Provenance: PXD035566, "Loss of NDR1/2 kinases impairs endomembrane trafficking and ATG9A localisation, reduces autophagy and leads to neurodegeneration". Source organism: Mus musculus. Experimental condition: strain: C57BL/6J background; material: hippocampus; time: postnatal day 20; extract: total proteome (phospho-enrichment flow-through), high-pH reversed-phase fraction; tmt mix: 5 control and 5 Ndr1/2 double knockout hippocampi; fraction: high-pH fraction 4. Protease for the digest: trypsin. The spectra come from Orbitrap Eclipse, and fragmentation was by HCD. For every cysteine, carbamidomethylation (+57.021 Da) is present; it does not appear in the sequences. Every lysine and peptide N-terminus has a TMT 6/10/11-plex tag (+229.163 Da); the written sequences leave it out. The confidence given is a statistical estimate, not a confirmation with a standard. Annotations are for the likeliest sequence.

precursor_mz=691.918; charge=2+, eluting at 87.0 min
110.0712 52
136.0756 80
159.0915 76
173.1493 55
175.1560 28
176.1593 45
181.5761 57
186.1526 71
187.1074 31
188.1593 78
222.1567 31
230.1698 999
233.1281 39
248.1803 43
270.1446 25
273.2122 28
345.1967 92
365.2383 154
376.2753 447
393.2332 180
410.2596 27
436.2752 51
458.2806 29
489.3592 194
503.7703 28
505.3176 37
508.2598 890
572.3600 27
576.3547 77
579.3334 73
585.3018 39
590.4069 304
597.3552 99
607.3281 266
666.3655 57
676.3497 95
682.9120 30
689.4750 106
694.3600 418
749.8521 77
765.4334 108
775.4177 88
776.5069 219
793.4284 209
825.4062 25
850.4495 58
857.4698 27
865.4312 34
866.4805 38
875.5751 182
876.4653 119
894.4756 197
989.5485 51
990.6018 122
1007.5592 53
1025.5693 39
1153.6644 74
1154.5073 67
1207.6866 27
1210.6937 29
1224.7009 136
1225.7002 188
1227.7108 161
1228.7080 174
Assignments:
- y1, 376.2753
- y2, 489.3592
- y3, 590.4069
- y4, 689.4750
- y5, 776.5069
- y6, 875.5751
- y7, 990.6018
- b1, 393.2332
- b2, 508.2598
- b3, 607.3281
- b4, 694.3600
- b5, 793.4284
- b6, 894.4756
- b7, 1007.5592
- b4-18, 676.3497
- b5-18, 775.4177
- b6-18, 876.4653
- b7-18, 989.5485
- a1, 365.2383
- a3, 579.3334
- a4, 666.3655
- a5, 765.4334
- a6, 866.4805
- precursor-18^2, 682.9120
- VS internal, 187.1074
- imm(Y), 136.0756
- cleaved tag, 230.1698
Putative peptide: YDVSVTLK, 0.99
PTMs: only the fixed ones; Explained intensity: 72%; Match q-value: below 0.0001; Protein: Sodium channel regulatory subunit beta-2 (Scn2b, Q56A07); Protein positions: 108-115; Order not shown by the fragments: none